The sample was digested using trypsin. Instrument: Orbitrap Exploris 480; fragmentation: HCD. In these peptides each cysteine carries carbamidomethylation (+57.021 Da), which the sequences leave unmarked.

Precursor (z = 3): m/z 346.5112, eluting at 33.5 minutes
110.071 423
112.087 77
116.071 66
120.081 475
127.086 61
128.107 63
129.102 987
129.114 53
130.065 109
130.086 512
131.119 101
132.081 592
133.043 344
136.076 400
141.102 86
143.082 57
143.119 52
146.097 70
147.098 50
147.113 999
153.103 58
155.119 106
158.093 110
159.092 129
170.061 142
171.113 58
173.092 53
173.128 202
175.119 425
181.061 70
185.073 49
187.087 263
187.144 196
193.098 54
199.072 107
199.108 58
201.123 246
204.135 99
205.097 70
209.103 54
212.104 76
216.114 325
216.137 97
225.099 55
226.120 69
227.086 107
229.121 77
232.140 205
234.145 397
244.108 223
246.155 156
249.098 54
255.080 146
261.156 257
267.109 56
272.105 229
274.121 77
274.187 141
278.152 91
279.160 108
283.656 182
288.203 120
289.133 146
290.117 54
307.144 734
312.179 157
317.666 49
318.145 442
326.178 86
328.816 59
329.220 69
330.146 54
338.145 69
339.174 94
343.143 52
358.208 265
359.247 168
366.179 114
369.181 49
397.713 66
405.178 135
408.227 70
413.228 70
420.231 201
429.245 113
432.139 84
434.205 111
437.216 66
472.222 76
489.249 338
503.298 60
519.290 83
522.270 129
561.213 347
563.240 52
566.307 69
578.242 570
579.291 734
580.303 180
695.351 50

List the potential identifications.
GWVEHAPNK
How sure: 99%

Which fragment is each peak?
110.071  immonium H
129.102  y(1)-H2O
130.086  y(1)-NH3
147.113  y(1)
159.092  immonium W
216.114  a(2)
244.108  b(2)
261.156  y(2)
283.656  y(5)^2+
338.145  internal EHA
339.174  y(6)-H2O^2+
358.208  y(3)
366.179  internal VEH
397.713  y(7)^2+
429.245  y(4)
437.216  internal VEHA
472.222  b(4)
566.307  y(5)
695.351  y(6)

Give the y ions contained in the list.
y1, y2, y3, y4, y5, y6 and y7.